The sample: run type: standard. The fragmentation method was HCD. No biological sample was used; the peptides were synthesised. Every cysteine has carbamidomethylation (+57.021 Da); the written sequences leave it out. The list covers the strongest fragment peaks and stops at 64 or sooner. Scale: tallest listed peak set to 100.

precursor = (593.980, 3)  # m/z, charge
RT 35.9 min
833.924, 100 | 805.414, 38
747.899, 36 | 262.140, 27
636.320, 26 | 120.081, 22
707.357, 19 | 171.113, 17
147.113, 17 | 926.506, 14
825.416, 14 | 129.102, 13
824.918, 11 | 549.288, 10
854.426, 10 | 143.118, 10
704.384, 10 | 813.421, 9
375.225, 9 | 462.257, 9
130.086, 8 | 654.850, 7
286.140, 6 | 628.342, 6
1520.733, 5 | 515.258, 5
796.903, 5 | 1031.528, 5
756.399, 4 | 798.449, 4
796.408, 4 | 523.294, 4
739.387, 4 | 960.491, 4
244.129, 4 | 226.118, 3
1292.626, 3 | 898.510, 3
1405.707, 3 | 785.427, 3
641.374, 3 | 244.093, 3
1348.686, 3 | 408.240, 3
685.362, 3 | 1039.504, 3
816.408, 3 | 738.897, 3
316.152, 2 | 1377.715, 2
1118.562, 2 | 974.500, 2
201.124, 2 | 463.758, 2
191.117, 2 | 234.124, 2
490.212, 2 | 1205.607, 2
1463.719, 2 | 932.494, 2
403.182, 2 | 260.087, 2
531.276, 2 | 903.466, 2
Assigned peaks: {"y(1) +K": 147.113, "y(2) +D": 262.140, "y(3) +L": 375.225, "y(4) +S": 462.257, "y(5) +S": 549.288, "y(6) +S": 636.320, "y(7) +A": 707.357, "y(8) +F": 854.426, "y(10) +GQ": 1039.504, "y(12)(2+) +RL": 654.850, "y(13)(2+) +V": 704.384, "y(14)(2+) +S": 747.899, "y(15)(2+) +D": 805.414, "y(16)(2+) +G": 833.924, "b(2) +LG": 171.113, "b(3) +D": 286.140, "b(6) +SVR": 628.342, "b(8) +LG": 798.449, "b(9) +Q": 926.506, "b(9)(2+)": 463.758, "b(14)": 1405.707, "y(1)-H2O": 129.102, "y(1)-NH3": 130.086, "y(2)-H2O": 244.129, "y(5)-H2O": 531.276, "y(14)-H2O(2+)": 738.897, "y(14)-NH3(2+)": 739.387, "y(15)-H2O(2+)": 796.408, "y(15)-NH3(2+)": 796.903, "y(16)-H2O(2+)": 824.918, "y(16)-NH3(2+)": 825.416, "a(2)": 143.118, "a(9)": 898.510, "a(14)": 1377.715, "internal SL": 201.124, "internal GDS": 260.087, "internal SLD": 316.152, "internal SSLD": 403.182, "imm. F": 120.081}
ID: LGDSVRLGQFASSSLDK, very strong, 99%
Monoisotopic mass: 1778.9163 Da
Explained intensity: 85%
Cleavages seen: 16 of 16
Observed mass: 1778.918 Da
Residues whose order the peaks leave open: none